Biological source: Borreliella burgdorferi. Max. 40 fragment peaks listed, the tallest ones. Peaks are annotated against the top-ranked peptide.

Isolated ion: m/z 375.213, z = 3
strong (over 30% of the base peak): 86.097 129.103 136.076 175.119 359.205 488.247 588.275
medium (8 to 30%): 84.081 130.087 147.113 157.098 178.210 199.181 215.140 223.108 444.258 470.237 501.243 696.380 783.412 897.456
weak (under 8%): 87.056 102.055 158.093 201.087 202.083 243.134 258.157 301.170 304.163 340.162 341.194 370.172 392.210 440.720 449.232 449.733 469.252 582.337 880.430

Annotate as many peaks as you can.
147.113 [y1+ +K], 783.412 [y6+], 392.210 [y6++], 897.456 [y7+ +N], 449.232 [y7++], 129.103 [y1-H2O+], 130.087 [y1-NH3+], 880.430 [y7-NH3+], 440.720 [y7-NH3++], 199.181 [a2+], 84.081 [imm(K-NH3)], 86.097 [imm(L/I)], 87.056 [imm(N)], 136.076 [imm(Y)], 449.733 [y7++ iso1]

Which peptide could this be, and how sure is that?
IINM[+15.9949]INVYK (firm, 99%)

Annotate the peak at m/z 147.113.
It is y1+ at m/z 147.113: the last residue (K), charge 1+.